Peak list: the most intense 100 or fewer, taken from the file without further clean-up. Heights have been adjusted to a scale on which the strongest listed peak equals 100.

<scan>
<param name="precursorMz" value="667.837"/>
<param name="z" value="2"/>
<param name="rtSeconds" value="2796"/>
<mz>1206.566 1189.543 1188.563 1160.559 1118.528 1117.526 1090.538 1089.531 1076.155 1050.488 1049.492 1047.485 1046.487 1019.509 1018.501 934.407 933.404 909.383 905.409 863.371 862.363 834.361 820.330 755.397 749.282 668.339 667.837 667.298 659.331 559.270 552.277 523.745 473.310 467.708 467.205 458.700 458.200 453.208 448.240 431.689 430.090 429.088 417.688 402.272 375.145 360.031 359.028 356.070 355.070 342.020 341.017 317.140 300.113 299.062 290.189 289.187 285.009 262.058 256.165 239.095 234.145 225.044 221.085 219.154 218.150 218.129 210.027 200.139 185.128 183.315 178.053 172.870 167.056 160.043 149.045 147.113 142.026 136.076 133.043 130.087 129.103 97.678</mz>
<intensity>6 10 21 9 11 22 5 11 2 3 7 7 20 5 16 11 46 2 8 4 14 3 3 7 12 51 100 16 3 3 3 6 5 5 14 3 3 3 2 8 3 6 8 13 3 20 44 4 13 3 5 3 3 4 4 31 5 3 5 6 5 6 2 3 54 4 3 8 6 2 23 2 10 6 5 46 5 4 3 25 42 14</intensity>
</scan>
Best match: C[Carbamidomethyl]RGTGC[Carbamidomethyl]GLALAAK, near certain
PTMs: carbamidomethylation on C1 and carbamidomethylation on C6
Molecular formula: C53H95N19O17S2
Calculated mass: 1333.6595 Da
Intensity explained: 67%
Cleavages seen: 7 of 12
Protein match: Enoyl-CoA hydratase/isomerase domain-containing protein (LtaPh_3633800, A0A640KUU3)
Position in protein: 385-397
Observed mass: 1333.659 Da
Residues whose order the peaks leave open: C1-R2, G3-G7
Identified fragments: parent++ 667.84, y(2)+ 218.15, parent++ isotope 668.34, y(1)+ 147.11, b(9)+ 933.40, y(1)-H2O+ 129.10, y(3)+ 289.19, y(1)-NH3+ 130.09, b(11)+ 1117.53, b(12)+ 1188.56, b(10)+ 1046.49, b(9)++ 467.21, b(8)+ 862.36, y(4)+ 402.27, b(7)+ 749.28, b(9)+ isotope 934.41, a(11)+ 1089.53, b(11)+ isotope 1118.53, b(8)++ 431.69, a(9)+ 905.41, y(2)-H2O+ 200.14, b(10)+ isotope 1047.49, b(10)++ 523.75, LA internal 185.13, b(9)++ isotope 467.71, y(5)+ 473.31, ALA internal 256.17, a(11)+ isotope 1090.54, b(8)+ isotope 863.37, y(3)+ isotope 290.19, b(9)-H2O++ 458.20, b(2)+ 317.14, b(7)++ 375.15, a(1)+ 133.04, b(2)-NH3+ 300.11, parent-NH3++ 659.33, b(9)-H2O++ isotope 458.70, y(2)+ isotope 219.15, b(11)++ 559.27

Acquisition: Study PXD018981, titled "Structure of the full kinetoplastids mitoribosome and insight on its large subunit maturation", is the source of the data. The study's record names Leishmania tarentolae and Trypanosoma cruzi cruzi. Digestion of the proteins employed trypsin. How were the spectra acquired? On Q Exactive, using HCD.